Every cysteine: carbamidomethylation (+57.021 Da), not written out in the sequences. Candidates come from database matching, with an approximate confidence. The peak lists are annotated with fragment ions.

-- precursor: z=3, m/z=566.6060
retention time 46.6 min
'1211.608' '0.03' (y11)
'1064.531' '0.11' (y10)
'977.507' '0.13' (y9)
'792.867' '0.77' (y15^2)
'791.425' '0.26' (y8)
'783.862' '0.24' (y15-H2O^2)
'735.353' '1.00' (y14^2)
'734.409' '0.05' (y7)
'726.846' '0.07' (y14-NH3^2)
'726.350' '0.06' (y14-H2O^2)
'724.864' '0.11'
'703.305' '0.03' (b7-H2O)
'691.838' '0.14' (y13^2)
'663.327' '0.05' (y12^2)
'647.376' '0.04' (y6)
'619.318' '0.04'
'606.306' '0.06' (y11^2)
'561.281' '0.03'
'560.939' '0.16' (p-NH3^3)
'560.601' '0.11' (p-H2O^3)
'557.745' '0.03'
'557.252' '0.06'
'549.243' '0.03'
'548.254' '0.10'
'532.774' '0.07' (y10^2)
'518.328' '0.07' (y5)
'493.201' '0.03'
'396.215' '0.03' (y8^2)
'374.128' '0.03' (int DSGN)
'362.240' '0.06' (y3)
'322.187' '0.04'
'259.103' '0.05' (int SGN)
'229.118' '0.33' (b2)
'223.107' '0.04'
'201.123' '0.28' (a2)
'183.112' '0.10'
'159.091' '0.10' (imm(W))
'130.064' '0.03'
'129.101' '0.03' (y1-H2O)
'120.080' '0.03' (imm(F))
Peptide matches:
1. LDSGNFSWGSEGVSKK 90%
PTMs: none | Chemical formula: C74H112N20O26 | Calculated mass: 1696.8057 Da | Precursor error: -5.6 ppm | Explained intensity: 88% | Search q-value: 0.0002

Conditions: The specimen is from Schizosaccharomyces pombe. Sample conditions: strain: h- cwf28-TAP::KanMX4; genotype: Cwf28 C-terminally TAP-tagged; material: tandem affinity purification eluate from cells; treatment: bait: Cwf28-TAP; medium: YE + 5S, 32 °C; extract: tandem affinity purification, tryptic digest. Proteolysis: trypsin. These are HCD spectra acquired on LTQ Orbitrap Elite.